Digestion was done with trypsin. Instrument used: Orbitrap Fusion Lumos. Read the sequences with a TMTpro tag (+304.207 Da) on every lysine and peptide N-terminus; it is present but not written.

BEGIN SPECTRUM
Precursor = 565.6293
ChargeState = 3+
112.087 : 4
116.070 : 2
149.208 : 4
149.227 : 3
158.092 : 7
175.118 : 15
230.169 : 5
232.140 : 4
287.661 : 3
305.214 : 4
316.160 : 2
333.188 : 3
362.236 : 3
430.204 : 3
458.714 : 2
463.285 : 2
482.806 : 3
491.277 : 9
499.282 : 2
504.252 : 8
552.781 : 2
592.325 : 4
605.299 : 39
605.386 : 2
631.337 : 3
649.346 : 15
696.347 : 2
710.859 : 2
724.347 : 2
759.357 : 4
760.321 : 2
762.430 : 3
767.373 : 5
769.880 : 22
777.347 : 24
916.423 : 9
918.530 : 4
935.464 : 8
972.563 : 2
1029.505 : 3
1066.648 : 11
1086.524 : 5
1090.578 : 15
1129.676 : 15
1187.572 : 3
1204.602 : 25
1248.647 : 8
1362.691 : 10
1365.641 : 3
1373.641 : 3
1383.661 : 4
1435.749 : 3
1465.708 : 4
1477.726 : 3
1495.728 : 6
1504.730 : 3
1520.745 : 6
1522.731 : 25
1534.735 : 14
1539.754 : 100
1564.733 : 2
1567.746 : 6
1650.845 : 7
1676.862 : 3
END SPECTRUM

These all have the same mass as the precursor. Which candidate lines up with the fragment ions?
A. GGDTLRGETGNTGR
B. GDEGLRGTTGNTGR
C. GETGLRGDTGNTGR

Selected: C, GETGLRGDTGNTGR. Matched b and y ion counts: 10 for A, 10 for B and 16 for C.

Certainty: confident, 99%
Annotation:
y_1	175.118
y_2	232.140
y_3	333.188
y_5	504.252
y_6	605.299
y_8	777.347
y_12	1204.602
b_1	362.236
b_2	491.277
b_3	592.325
b_4	649.346
b_5	762.430
b_6	918.530
b_8	1090.578
b_10	1248.647
b_11	1362.691
y_1-NH3	158.092
y_3-NH3	316.160
y_4-NH3	430.204
y_8-NH3	760.321
y_9-NH3	916.423
y_9-NH3++	458.714
y_10-NH3	1029.505
y_11-NH3	1086.524
y_12-NH3	1187.572
b_4-H2O	631.337
a_2	463.285
immonium R-NH3	112.087
cleaved tag	305.214